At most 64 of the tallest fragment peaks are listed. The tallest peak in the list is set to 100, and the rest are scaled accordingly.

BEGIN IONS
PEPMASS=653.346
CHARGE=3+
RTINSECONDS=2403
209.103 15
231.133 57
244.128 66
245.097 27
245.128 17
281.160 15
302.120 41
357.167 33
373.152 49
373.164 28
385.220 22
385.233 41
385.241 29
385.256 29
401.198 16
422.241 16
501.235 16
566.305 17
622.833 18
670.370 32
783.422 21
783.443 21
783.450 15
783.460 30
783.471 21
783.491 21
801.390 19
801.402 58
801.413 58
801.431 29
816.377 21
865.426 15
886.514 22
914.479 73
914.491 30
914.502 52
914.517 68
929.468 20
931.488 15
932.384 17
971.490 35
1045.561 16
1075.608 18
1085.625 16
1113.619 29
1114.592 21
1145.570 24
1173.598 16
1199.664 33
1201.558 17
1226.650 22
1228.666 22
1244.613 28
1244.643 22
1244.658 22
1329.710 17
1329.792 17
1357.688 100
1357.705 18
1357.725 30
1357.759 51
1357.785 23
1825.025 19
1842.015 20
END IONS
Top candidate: MRMATPLLMQALPM[Oxidation]GALP [very likely, 90%]
Calculated monoisotopic mass: 1957.0021 Da | Matched intensity: 21% | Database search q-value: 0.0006 | From protein: HLA class II histocompatibility antigen gamma chain (CD74, P04233) | Protein positions: 107-124 | Organism: Homo sapiens | Observed mass: 1957.016 Da
Marked peaks: 401.198 = b7++, 622.833 = b11++, 670.370 = b12-H2O++, 783.422 = b7-H2O+, 801.402 = b14++, 801.413 = b7+, 865.426 = b16++, 886.514 = a8+, 914.491 = b8+, 1045.561 = b9+, 1173.598 = b10+, 1226.650 = b11-H2O+, 1244.643 = b11+, 1329.710 = a12+, 1357.725 = b12+

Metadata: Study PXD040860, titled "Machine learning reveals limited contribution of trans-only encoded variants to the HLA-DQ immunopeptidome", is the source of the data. The analysed material came from Homo sapiens. Sample details: run type: fraction series; strain: IHW09023; material: HLA-homozygous B lymphoblastoid cells; medium: RPMI with 15% fetal bovine serum and sodium pyruvate; extract: HLA-DQ-bound peptides (SPVL3 antibody affinity eluate); fraction: RP-HPLC fraction 26. The experiment did not involve protease digestion of the sample. Mass spectrometer used: TripleTOF 5600.